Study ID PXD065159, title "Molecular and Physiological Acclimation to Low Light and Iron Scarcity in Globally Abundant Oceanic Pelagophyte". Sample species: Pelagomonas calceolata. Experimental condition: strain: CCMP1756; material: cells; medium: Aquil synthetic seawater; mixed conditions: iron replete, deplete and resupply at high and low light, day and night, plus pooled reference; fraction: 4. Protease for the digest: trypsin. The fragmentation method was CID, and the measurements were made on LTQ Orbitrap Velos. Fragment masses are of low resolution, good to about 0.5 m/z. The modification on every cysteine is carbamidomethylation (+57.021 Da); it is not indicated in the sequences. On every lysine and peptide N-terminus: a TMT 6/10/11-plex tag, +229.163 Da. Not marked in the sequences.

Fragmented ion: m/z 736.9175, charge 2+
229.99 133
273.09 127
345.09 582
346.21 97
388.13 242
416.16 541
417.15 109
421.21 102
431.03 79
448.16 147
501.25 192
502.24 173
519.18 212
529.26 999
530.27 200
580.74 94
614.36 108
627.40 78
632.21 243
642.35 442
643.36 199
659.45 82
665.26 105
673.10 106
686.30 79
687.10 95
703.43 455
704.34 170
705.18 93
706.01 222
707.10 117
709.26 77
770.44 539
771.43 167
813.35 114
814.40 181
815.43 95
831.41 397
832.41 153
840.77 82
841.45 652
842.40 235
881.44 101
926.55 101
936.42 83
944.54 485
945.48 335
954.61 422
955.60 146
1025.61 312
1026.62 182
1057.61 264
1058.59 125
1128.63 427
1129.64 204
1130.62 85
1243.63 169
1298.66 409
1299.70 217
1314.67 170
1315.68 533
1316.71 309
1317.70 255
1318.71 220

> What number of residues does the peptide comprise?
Peptide length = 12 residues.

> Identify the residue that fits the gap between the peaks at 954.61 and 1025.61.
The residue matching the gap of 71.00 is alanine (A), residue mass 71.04.

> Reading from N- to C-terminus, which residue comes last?
Arginine, R.

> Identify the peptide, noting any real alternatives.
DALLQAIAGTDR
How sure: 99%

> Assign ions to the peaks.
y4 at 448.16; y5 +A at 519.18; y6 +I at 632.21; y7 +A at 703.43; y8 +Q at 831.41; y9 +L at 944.54; y10 +L at 1057.61; y11 +A at 1128.63; b1 +D at 345.09; b2 +A at 416.16; b3 +L at 529.26; b4 +L at 642.35; b5 +Q at 770.44; b6 +A at 841.45; b7 +I at 954.61; b8 +A at 1025.61; b11 +GTD at 1298.66; y2-NH3 at 273.09; y4-NH3 at 431.03; y7-NH3 at 686.30; y8-H2O at 813.35; y8-NH3 at 814.40; a2 at 388.13; a4 at 614.36; a3 or y5-H2O at 501.25; a7 or y9-H2O at 926.55; b2 M+1 at 417.15; b3 M+1 at 530.27; b4 M+1 at 643.36; y7 M+1 at 704.34; b5 M+1 at 771.43; y8-NH3 M+1 at 815.43; y8 M+1 at 832.41; b6 M+1 at 842.40; y9 M+1 at 945.48; b7 M+1 at 955.60; b8 M+1 at 1026.62; y10 M+1 at 1058.59; y11 M+1 at 1129.64; b11 M+1 at 1299.70

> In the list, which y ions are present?
y4, y5, y6, y7, y8, y9, y10 and y11.

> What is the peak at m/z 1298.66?
m/z 1298.66, ion b11, the first 11 residues (DALLQAIAGTD), charge 1+.

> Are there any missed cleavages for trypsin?
Zero.

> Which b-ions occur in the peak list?
b1, b2, b3, b4, b5, b6, b7, b8 and b11.